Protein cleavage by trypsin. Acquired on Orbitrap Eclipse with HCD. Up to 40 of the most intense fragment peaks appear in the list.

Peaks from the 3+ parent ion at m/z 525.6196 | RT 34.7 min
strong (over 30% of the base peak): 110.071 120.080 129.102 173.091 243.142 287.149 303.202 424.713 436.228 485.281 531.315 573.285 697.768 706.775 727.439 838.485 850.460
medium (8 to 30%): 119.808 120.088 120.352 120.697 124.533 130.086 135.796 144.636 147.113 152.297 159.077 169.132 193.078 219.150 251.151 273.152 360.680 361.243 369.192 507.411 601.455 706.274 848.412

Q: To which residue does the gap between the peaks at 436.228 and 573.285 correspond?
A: Peak-to-peak difference 137.057; matches histidine (H), residue mass 137.059.

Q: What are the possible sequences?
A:
- HLGQHFQPVLDGVK (prob. 99%)

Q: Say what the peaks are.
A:
imm. H: 110.071
imm. F: 120.080
y_1-H2O+: 129.102
y_1-NH3+: 130.086
y_1+: 147.113
b_2+: 251.151
b_5++: 287.149
y_3+: 303.202
b_6++: 360.680
b_7++: 424.713
b_4+: 436.228
y_5+: 531.315
b_5+: 573.285
y_7+: 727.439
b_7+: 848.412